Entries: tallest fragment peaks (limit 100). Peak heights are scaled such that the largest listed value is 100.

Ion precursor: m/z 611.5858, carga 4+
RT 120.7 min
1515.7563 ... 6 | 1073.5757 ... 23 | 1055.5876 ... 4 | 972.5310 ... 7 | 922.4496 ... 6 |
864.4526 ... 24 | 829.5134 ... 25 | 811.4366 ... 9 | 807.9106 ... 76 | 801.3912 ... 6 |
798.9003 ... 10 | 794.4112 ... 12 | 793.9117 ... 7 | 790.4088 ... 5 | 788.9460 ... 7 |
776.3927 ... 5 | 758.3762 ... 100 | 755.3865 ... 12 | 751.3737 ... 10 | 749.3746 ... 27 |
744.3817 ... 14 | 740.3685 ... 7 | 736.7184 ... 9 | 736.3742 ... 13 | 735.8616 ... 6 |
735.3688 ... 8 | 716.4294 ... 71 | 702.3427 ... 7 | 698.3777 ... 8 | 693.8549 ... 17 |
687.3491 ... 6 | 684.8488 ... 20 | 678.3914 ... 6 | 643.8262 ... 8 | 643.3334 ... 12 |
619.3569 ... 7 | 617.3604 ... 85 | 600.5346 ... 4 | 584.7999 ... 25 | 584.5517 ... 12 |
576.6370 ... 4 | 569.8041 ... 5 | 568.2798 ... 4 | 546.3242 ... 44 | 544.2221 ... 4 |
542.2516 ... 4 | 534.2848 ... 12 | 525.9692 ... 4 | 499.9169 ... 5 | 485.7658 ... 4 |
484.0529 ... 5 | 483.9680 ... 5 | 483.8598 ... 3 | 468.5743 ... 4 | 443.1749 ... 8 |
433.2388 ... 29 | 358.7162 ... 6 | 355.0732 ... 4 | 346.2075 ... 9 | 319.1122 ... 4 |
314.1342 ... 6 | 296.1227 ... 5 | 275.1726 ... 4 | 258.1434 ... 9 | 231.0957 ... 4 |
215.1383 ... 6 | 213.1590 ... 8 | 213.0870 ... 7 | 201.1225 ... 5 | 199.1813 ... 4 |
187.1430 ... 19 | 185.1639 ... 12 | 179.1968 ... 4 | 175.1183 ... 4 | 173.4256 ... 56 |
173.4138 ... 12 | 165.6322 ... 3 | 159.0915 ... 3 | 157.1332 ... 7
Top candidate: IGKLEHFFTPDTEVIVALSAQK [secure]
Formula: C113H179N27O33
Error: -0.7 ppm
Bonds covered: 13 of 21
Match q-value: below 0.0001
Neutral mass: 2442.314 Da
Order taken from the database: I1-H6, P10-D11, Q21-K22
Assigned peaks:
| m/z | ion |
|---|---|
| 275.1726 | y(2) |
| 346.2075 | y(3) |
| 433.2388 | y(4) |
| 546.3242 | y(5) |
| 617.3604 | y(6) |
| 716.4294 | y(7) |
| 358.7162 | y(7)++ |
| 829.5134 | y(8) |
| 678.3914 | b(6) |
| 972.5310 | b(8) |
| 1073.5757 | b(9) |
| 643.3334 | b(11)++ |
| 693.8549 | b(12)++ |
| 1515.7563 | b(13) |
| 758.3762 | b(13)++ |
| 807.9106 | b(14)++ |
| 864.4526 | b(15)++ |
| 576.6370 | b(15)+++ |
| 258.1434 | y(2)-NH3 |
| 684.8488 | b(12)-H2O++ |
| 749.3746 | b(13)-H2O++ |
| 798.9003 | b(14)-H2O++ |
| 185.1639 | VI-CO internal |
| 201.1225 | LS internal |
| 213.0870 | PD internal |
| 213.1590 | VI internal |
| 231.0957 | TE internal |
| 296.1227 | TPD-H2O internal |
| 314.1342 | TPD internal |
| 443.1749 | PDTE internal |

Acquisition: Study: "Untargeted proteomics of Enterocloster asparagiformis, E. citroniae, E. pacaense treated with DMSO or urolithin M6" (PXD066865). Sample details: material: cell lysate; treatment: vehicle (DMSO); time: 4 h. Enzyme: trypsin. Instrument for these spectra: Orbitrap Fusion.